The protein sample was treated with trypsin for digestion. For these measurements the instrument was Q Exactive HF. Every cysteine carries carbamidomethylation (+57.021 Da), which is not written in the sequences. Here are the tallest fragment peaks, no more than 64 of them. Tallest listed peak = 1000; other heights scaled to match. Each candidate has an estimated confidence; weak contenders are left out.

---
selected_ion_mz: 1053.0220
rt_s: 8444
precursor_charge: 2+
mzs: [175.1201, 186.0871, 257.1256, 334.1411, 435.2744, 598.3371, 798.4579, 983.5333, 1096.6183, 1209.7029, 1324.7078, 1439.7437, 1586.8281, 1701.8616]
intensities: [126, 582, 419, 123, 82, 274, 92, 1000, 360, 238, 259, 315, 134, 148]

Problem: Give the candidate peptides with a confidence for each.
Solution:
  ANAFDFDDLIGQTVYLFR (prob. 0.99)

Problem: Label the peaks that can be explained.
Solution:
m/z 175.1201: y1
m/z 186.0871: b2
m/z 257.1256: b3
m/z 334.1411: internal AFD
m/z 435.2744: y3
m/z 598.3371: y4
m/z 798.4579: y6
m/z 983.5333: y8
m/z 1096.6183: y9
m/z 1209.7029: y10
m/z 1324.7078: y11
m/z 1439.7437: y12
m/z 1586.8281: y13
m/z 1701.8616: y14

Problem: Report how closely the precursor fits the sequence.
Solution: m/z (calc) = 1053.0206; error = +1.4 ppm.

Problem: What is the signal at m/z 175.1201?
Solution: The signal at m/z 175.1201 corresponds to y1, namely the last residue (R), charge 1+.

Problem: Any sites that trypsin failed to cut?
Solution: Count: 0.